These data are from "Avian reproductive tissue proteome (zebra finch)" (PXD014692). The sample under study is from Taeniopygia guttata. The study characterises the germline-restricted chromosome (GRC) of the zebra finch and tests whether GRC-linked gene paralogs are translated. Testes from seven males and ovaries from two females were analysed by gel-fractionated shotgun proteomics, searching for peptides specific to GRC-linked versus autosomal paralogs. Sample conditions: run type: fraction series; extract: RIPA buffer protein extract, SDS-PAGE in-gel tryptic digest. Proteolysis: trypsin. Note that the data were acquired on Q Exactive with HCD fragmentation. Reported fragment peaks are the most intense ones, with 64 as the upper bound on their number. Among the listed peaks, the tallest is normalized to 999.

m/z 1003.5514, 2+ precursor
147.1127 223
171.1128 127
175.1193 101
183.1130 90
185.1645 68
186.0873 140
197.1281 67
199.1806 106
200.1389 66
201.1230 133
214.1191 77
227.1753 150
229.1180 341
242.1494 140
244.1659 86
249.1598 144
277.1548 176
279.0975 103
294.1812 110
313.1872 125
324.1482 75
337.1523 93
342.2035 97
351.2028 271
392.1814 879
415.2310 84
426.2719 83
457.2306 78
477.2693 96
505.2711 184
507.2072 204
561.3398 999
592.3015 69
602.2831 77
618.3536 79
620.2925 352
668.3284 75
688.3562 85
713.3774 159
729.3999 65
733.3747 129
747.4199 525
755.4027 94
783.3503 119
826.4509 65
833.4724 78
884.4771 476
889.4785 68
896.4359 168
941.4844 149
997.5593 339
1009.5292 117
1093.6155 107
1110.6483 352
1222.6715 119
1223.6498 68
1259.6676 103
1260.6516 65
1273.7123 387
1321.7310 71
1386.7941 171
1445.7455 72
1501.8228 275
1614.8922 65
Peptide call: LDYLDLYLIHWPLGFK (confidence 90%)
Calculated mass: 2005.0713 Da
Intensity explained: 76%
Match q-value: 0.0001
Organism: Taeniopygia guttata
Precursor neutral mass: 2005.088 Da
Interpreted peaks: 147.1127 -> y1 | 171.1128 -> LG internal | 199.1806 -> LI-CO internal | 201.1230 -> a2 | 227.1753 -> LI internal | 229.1180 -> b2 | 277.1548 -> y2-NH3 | 279.0975 -> DY internal | 294.1812 -> y2 | 324.1482 -> HW internal | 342.2035 -> LDL internal | 351.2028 -> y3 | 392.1814 -> b3 | 415.2310 -> PLGF internal | 477.2693 -> a4 | 505.2711 -> b4 | 507.2072 -> DYLD internal | 561.3398 -> y5 | 592.3015 -> a5 | 602.2831 -> b5-H2O | 620.2925 -> b5 | 733.3747 -> b6 | 747.4199 -> y6 | 884.4771 -> y7 | 889.4785 -> y14^2 | 896.4359 -> b7 | 997.5593 -> y8 | 1009.5292 -> b8 | 1093.6155 -> y9-NH3 | 1110.6483 -> y9 | 1259.6676 -> b10 | 1273.7123 -> y10 | 1386.7941 -> y11 | 1445.7455 -> b11 | 1501.8228 -> y12 | 1614.8922 -> y13